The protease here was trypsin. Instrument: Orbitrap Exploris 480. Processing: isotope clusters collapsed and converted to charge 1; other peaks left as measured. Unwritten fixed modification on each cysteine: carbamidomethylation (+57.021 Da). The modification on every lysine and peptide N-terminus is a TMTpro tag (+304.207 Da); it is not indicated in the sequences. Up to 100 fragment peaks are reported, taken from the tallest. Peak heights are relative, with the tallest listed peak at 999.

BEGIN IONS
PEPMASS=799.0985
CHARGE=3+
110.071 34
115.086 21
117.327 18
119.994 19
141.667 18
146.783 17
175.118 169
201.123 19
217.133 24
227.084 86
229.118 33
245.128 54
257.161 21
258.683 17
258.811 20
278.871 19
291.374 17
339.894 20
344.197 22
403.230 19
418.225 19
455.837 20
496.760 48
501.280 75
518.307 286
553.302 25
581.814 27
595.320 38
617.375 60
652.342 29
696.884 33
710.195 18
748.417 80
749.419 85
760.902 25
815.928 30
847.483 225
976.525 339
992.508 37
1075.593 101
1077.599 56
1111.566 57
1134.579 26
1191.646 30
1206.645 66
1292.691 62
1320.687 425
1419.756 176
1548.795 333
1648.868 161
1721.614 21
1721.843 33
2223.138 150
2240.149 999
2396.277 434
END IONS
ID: VRDEMGLTNVEVMVPFVR, probability 99%
Mods: only the fixed ones; Chemical formula: C99[13C]7H176N26[15N]2O30S2; Calculated monoisotopic mass: 2394.2724 Da; Precursor error: +0.5 ppm; Matched intensity: 52%; Bonds covered: 10 of 17; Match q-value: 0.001; Precursor neutral mass: 2394.274 Da
Assigned peaks:
  175.118 y1
  201.123 int(VE-CO)
  217.133 int(PF-CO)
  229.118 int(VE)
  245.128 int(PF)
  257.161 y2-NH3
  344.197 int(VPF)
  496.760 b6++
  501.280 y4-NH3
  518.307 y4
  553.302 b7++
  595.320 y10++
  617.375 y5
  748.417 y6
  815.928 b12-NH3++
  847.483 y7
  976.525 y8
  992.508 b6
  1075.593 y9
  1206.645 b8
  1292.691 a9
  1320.687 b9
  1419.756 b10
  1548.795 b11